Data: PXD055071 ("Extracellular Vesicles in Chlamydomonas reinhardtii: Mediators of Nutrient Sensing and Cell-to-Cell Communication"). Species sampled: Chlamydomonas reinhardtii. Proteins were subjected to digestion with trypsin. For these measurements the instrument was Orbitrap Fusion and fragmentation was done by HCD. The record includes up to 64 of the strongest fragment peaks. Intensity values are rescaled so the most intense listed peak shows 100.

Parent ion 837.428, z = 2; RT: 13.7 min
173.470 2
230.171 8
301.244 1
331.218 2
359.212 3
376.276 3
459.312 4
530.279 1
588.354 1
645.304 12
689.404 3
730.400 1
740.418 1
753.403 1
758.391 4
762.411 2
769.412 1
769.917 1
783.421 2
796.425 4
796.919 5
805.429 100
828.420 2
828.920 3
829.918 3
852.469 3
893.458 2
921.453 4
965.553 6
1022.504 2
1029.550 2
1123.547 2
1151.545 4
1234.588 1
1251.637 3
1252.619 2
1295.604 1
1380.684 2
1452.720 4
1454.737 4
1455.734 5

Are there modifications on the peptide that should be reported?
Yes (a TMT 6/10/11-plex tag on the N-terminus, oxidation on M9 and a TMT 6/10/11-plex tag on K10).

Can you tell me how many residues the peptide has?
Length: 10 residues.

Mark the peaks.
mz,ion
230.171,tag ion
331.218,a1+
359.212,b1+
376.276,y1+
459.312,y2-CH4SO+
530.279,b3+
588.354,y3-CH4SO+
645.304,b4+
689.404,y4-CH4SO+
730.400,a5+
753.403,y4+
758.391,b5+
805.429,precursor-CH4SO++
828.420,precursor-H2O++
828.920,precursor-NH3++
852.469,y5-CH4SO+
893.458,a6+
921.453,b6+
965.553,y6-CH4SO+
1022.504,b7+
1029.550,y6+
1123.547,a8+
1151.545,b8+
1234.588,b9-CH4SO+
1251.637,y9-CH4SO+

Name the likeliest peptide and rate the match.
1) [TMT6plex]-EGNDLYTEM[Oxidation]K[TMT6plex] (0.99)

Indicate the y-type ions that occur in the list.
y1, y4 and y6.